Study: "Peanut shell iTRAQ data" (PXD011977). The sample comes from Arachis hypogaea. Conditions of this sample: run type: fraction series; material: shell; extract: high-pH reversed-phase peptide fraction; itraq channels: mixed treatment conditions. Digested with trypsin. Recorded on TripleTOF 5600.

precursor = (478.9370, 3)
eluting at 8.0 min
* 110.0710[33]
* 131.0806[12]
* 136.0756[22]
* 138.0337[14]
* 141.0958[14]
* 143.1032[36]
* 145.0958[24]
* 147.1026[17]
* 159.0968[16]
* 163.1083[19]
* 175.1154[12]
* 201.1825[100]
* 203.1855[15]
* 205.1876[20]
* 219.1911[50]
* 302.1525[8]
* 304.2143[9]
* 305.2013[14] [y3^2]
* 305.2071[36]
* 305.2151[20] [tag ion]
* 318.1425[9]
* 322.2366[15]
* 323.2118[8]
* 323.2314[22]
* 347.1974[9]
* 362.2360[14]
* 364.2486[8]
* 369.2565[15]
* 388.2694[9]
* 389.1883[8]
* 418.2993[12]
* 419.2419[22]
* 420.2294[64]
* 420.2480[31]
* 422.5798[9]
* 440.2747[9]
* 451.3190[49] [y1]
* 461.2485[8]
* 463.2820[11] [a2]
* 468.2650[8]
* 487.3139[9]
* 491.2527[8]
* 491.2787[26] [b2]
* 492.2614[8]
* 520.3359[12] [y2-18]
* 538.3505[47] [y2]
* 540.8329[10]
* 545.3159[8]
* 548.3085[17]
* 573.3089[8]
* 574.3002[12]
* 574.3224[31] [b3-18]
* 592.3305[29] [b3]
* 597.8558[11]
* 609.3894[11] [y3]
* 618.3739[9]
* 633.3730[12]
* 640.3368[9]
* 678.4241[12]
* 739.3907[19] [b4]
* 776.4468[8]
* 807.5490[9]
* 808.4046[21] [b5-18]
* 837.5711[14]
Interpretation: (itraq8)-DATFSASK(itraq8) - very strong
Modifications: an iTRAQ 8-plex tag on the N-terminus and an iTRAQ 8-plex tag on K8
Precursor mass error: -5.8 ppm
Share of listed intensity explained: 24%
Neutral mass: 1433.789 Da
Residues whose order the peaks leave open: D1-A2